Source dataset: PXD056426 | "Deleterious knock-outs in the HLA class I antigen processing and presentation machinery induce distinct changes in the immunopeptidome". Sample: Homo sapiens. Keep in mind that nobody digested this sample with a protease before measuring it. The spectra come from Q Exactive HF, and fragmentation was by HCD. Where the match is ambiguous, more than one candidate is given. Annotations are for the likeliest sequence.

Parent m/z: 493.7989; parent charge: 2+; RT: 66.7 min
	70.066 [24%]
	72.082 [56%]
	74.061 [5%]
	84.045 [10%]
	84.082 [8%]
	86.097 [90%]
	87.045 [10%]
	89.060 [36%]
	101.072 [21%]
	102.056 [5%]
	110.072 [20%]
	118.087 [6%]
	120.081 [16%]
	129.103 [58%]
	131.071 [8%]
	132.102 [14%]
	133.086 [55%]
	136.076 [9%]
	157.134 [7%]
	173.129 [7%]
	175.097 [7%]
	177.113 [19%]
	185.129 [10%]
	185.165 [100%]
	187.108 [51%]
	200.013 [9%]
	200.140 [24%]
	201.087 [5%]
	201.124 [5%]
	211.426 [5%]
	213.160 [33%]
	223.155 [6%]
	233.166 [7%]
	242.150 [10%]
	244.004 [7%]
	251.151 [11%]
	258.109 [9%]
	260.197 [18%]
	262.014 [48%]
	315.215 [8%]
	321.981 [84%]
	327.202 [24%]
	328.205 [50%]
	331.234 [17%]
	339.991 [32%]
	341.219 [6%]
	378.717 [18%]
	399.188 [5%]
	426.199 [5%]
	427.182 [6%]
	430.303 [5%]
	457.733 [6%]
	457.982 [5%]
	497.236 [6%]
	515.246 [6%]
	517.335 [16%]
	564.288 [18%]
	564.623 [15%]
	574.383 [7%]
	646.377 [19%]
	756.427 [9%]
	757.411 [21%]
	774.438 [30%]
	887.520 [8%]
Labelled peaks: 132.102 (y_1) | 260.197 (y_2) | 331.234 (y_3) | 430.303 (y_4) | 517.335 (y_5) | 646.377 (y_6) | 774.438 (y_7) | 887.520 (y_8) | 213.160 (b_2) | 341.219 (b_3) | 756.427 (y_7-H2O) | 757.411 (y_7-NH3) | 378.717 (y_7-H2O 2+) | 185.165 (a_2) | 72.082 (imm V) | 84.045 (imm E-H2O) | 84.082 (imm K-NH3) | 86.097 (imm L/I) | 101.072 (imm Q) | 102.056 (imm E)
Top candidate: VLQESVAKL (0.99)
Mods: none
Precursor mass error: +2.5 ppm
Bond coverage: 8 of 8
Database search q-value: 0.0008
Species: Homo sapiens
Precursor neutral mass: 985.583 Da